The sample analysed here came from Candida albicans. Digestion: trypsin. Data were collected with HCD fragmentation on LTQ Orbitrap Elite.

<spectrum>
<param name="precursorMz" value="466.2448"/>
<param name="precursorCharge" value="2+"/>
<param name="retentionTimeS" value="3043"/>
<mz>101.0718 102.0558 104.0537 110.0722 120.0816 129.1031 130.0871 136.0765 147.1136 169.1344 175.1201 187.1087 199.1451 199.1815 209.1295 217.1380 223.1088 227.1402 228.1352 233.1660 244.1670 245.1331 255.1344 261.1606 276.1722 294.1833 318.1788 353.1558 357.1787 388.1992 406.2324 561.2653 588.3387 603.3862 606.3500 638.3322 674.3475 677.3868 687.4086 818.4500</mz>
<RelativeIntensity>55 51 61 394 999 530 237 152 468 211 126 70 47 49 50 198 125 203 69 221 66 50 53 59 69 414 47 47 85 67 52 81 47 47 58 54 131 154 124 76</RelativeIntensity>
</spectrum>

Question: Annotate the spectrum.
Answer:
147.1136 y1 +K
294.1833 y2 +F
638.3322 y5 +WGT
388.1992 y6++ +H
130.0871 y1-NH3
276.1722 y2-H2O
129.1031 a2
110.0722 immonium H
120.0816 immonium F

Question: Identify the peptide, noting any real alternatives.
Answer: GVHWGTFK, 0.95